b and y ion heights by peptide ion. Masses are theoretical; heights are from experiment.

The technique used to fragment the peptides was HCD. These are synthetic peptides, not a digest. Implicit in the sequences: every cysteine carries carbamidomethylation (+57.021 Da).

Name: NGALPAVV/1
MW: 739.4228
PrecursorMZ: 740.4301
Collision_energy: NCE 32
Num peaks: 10
172.07 230 b2+
217.15 280 y2+
243.11 999 b3+
288.19 40 y3+
356.19 130 b4+
385.24 719 y4+
453.25 10 b5+
498.33 60 y5+
524.28 20 b6+
623.35 20 b7+

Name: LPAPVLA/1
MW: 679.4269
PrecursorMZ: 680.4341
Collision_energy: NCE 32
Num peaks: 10
203.14 190 y2+
211.14 240 b2+
282.18 210 b3+
302.21 40 y3+
379.23 140 b4+
399.26 999 y4+
470.30 110 y5+
478.30 500 b5+
567.35 230 y6+
591.39 200 b6+

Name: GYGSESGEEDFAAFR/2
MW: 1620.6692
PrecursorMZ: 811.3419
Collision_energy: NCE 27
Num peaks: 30
175.12 120 y1+
221.09 260 b2+
278.11 170 b3+
322.19 210 y2+
365.15 130 b4+
393.22 260 y3+
464.26 230 y4+
494.19 100 b5+
564.75 50 y10++
581.22 60 b6+
611.33 250 y5+
629.27 30 y11++
638.24 20 b7+
672.79 50 y12++
701.30 120 y13++
726.36 260 y6+
767.28 40 b8+
782.83 50 y14++
855.40 380 y7+
896.33 20 b9+
984.44 200 y8+
1011.35 30 b10+
1041.46 719 y9+
1128.50 999 y10+
1158.42 20 b11+
1229.46 20 b12+
1257.54 280 y11+
1300.50 10 b13+
1344.57 100 y12+
1401.59 220 y13+

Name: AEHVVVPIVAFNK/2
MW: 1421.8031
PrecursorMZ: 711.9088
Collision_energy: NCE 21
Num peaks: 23
147.11 60 y1+
261.16 110 y2+
338.15 569 b3+
408.22 60 y3+
437.21 779 b4+
472.78 30 b9++
479.26 90 y4+
508.30 60 b10++
536.28 480 b5+
578.33 70 y5+
611.87 999 y11++
635.35 569 b6+
676.39 40 y12++
732.40 50 b7+
788.47 669 y7+
845.49 160 b8+
887.53 420 y8+
944.56 40 b9+
986.60 789 y9+
1015.59 60 b10+
1085.67 330 y10+
1162.66 40 b11+
1222.73 30 y11+

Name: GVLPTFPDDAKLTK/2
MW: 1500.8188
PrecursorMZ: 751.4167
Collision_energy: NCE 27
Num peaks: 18
147.11 10 y1+
157.10 70 b2+
248.16 20 y2+
270.18 90 b3+
361.24 20 y3+
444.25 20 y8++
517.78 70 y9++
560.38 30 y5+
568.30 20 y10++
615.35 40 b6+
616.83 999 y11++
673.37 200 y12++
675.40 20 y6+
790.43 10 y7+
887.48 310 y8+
1034.55 90 y9+
1135.60 60 y10+
1232.65 310 y11+

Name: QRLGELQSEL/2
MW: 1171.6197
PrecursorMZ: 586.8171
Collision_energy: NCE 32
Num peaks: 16
132.10 290 y1+
261.14 70 y2+
285.17 150 b2+
292.66 100 b5++
348.18 110 y3+
349.20 120 b6++
398.25 40 b3+
413.23 160 b7++
455.27 70 b4+
456.75 120 b8++
521.27 40 b9++
584.32 929 b5+
697.40 939 b6+
825.46 999 b7+
912.49 380 b8+
1041.53 420 b9+

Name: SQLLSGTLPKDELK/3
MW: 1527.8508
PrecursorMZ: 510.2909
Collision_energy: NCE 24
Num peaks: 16
147.11 30 y1+
216.10 519 b2+
260.20 80 y2+
329.18 130 b3+
365.21 20 y6++
389.24 20 y3+
442.27 20 b4+
472.28 20 y8++
500.79 70 y9++
544.30 340 y10++
600.85 549 y11++
657.39 999 y12++
729.41 90 y6+
842.50 10 y7+
1000.57 10 y9+
1087.60 50 y10+

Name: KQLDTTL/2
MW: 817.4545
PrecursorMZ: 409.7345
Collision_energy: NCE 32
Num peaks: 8
132.10 999 y1+
233.15 300 y2+
243.14 20 b4++
257.16 140 b2+
370.24 220 b3+
485.27 330 b4+
586.32 290 b5+
687.37 190 b6+

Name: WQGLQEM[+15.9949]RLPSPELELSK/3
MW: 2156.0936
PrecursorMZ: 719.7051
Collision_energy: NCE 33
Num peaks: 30
147.11 428 y1+
234.14 999 y2+
315.15 511 b2+
347.23 630 y3+
372.17 250 b3+
408.23 107 y7++
476.27 309 y4+
485.25 48 b4+
500.27 36 y9++
589.36 274 y5+
628.32 59 b10++
634.86 59 y11++
708.38 214 y12++
718.40 48 y6+
772.90 166 y13++
784.88 12 b13++
815.45 476 y7+
836.93 214 y14++
893.47 143 y15++
902.48 143 y8+
905.94 24 b15++
921.99 975 y16++
986.01 143 y17++
999.54 476 y9+
1006.00 12 b17++
1112.62 71 y10+
1255.63 24 b10+
1268.72 36 y11+
1415.76 24 y12+
1544.80 71 y13+

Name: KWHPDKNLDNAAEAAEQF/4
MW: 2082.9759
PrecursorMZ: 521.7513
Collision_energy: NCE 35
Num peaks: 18
158.09 20 b2++
166.09 999 y1+
294.14 80 y2+
315.18 90 b2+
440.55 50 b11+++
452.24 310 b3+
464.23 60 b12+++
507.25 70 b13+++
510.27 20 b8++
530.93 20 b14+++
567.79 30 b9++
624.81 20 b10++
660.33 120 b11++
664.32 30 b5+
695.85 180 b12++
760.37 280 b13++
795.89 210 b14++
831.41 70 b15++

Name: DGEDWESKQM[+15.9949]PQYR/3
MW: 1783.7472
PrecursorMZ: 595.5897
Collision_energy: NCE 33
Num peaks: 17
173.06 290 b2+
175.12 230 y1+
282.15 90 y4++
302.10 200 b3+
338.18 70 y2+
417.13 120 b4+
466.24 50 y3+
483.74 130 y7++
527.26 440 y8++
563.29 999 y4+
591.78 200 y9++
684.82 240 y10++
710.33 370 y5+
742.34 240 y11++
806.86 80 y12++
838.39 170 y6+
1053.51 90 y8+

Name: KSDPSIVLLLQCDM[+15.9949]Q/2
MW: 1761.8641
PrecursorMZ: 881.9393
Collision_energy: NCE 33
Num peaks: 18
147.08 290 y1+
216.13 90 b2+
294.11 909 y2+
331.16 609 b3+
409.14 380 y3+
477.29 100 b9++
515.25 200 b5+
569.17 949 y4+
628.33 739 b6+
697.23 440 y5+
727.40 989 b7+
810.31 549 y6+
840.48 939 b8+
923.40 260 y7+
953.57 999 b9+
1036.48 180 y8+
1066.65 579 b10+
1194.71 220 b11+